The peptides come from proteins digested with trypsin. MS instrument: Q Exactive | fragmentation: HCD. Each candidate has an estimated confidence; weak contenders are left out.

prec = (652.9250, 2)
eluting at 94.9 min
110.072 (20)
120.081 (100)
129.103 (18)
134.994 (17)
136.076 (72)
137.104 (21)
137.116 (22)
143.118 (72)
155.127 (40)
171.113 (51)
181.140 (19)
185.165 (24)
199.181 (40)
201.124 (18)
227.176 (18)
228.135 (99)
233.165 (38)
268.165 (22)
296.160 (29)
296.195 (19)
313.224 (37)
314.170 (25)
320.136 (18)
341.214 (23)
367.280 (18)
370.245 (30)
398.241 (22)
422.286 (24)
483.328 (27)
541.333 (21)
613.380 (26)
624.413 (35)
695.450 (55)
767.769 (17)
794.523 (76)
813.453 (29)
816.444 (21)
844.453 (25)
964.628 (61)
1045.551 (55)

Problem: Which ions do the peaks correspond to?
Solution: 155.127 (y1 +K(+8)); 367.280 (y3 +LV); 624.413 (y6 +GSL); 695.450 (y7 +A); 794.523 (y8 +V); 964.628 (y10 +GI); 171.113 (b2 +GL); 228.135 (b3 +G); 341.214 (b4 +L); 398.241 (b5 +G); 137.116 (y1-H2O); 143.118 (a2); 313.224 (a4); 370.245 (a5)

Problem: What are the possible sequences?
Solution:
* GLGLGIVAGSLLVK(+8), probability 99%

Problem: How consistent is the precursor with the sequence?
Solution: The computed m/z is 652.9232; the error is therefore +2.7 ppm.

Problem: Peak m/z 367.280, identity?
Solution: m/z 367.280 represents y3, namely the last 3 residues (LVK), charge 1+.